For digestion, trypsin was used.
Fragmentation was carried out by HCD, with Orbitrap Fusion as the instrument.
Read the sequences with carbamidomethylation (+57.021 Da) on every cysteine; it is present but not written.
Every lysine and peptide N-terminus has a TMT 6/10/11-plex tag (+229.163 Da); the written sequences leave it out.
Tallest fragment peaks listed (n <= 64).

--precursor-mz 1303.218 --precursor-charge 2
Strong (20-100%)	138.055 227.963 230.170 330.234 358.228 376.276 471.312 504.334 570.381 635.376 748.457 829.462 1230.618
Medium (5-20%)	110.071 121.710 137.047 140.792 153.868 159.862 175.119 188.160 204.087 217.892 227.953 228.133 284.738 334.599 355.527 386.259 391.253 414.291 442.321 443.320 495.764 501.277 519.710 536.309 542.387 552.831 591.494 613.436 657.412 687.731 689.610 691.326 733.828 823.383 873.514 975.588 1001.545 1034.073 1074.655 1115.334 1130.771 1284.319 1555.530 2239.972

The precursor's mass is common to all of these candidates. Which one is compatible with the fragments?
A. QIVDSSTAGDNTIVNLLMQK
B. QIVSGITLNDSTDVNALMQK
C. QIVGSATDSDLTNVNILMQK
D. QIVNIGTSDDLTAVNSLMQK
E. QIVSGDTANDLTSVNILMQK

Choice E (QIVSGDTANDLTSVNILMQK). b and y ions with a match: 9 for A, 8 for B, 10 for C, 7 for D and 13 for E.

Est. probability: 99%
Assigned peaks: 228.13 [NI internal] | 230.17 [intact tag] | 330.23 [a1] | 358.23 [b1] | 376.28 [y1] | 443.32 [a2] | 471.31 [b2] | 504.33 [y2] | 542.39 [a3] | 570.38 [b3] | 635.38 [y3] | 657.41 [b4] | 748.46 [y4] | 829.46 [b6] | 975.59 [y6] | 1001.55 [b8] | 1074.66 [y7] | 1230.62 [b10]